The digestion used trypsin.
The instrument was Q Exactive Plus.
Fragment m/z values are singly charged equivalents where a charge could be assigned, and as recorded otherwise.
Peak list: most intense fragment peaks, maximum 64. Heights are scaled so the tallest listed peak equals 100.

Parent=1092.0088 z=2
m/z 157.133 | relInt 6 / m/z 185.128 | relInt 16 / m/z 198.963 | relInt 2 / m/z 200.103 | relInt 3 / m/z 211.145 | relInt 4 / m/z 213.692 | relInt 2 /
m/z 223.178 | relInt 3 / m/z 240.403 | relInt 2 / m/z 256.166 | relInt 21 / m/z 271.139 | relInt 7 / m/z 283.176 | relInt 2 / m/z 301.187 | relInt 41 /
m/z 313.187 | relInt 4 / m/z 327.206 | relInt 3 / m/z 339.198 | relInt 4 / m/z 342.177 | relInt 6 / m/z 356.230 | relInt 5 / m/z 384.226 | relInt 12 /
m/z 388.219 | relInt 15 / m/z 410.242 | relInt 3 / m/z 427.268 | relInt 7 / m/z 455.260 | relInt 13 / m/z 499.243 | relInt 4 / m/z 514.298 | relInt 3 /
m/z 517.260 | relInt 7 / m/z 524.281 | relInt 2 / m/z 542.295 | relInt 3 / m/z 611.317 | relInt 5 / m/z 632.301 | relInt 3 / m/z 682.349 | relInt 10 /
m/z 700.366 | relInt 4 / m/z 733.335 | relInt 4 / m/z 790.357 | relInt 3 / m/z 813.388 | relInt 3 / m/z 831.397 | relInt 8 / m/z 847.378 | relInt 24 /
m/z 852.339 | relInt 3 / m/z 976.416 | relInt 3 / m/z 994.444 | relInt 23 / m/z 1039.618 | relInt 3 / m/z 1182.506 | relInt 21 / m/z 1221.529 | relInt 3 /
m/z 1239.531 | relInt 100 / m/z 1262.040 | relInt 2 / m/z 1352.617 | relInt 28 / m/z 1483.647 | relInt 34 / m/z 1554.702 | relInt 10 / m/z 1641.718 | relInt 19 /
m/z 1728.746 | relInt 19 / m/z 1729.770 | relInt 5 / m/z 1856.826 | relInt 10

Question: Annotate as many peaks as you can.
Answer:
- 301.187: y3 +PGK
- 388.219: y4 +S
- 517.260: y5 +E
- 733.335: y7 +TD
- 790.357: y8 +G
- 847.378: y9 +G
- 994.444: y10 +F
- 1182.506: y12 +GM
- 1239.531: y13 +G
- 1352.617: y14 +I
- 1483.647: y15 +M
- 1554.702: y16 +A
- 1641.718: y17 +S
- 1728.746: y18 +S
- 1856.826: y20 +GA
- 185.128: b2 +AL
- 256.166: b3 +A
- 327.206: b4 +A
- 384.226: b5 +G
- 455.260: b6 +A
- 542.295: b7 +S
- 700.366: b9 +SA
- 831.397: b10 +M
- 283.176: y3-18
- 499.243: y5-18
- 1221.529: y13-18
- 524.281: b7-18
- 611.317: b8-18
- 682.349: b9-18
- 813.388: b10-18
- 157.133: a2
- 356.230: a5
- 427.268: a6
- 514.298: a7
- 200.103: int AAG
- 271.139: int AAGA
- 313.187: int LAAG

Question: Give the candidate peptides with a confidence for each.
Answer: ALAAGASSAMIGGMFGGTDESPGK
Assignment confidence: 99%

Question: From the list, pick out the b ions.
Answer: b2, b3, b4, b5, b6, b7, b9 and b10.

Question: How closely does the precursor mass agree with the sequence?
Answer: Theoretical m/z 1092.0090; mass error -0.2 ppm.

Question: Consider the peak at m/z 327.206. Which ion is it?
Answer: Peak at m/z 327.206, assigned b4: the first 4 residues (ALAA), charge 1+.

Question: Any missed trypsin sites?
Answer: Zero.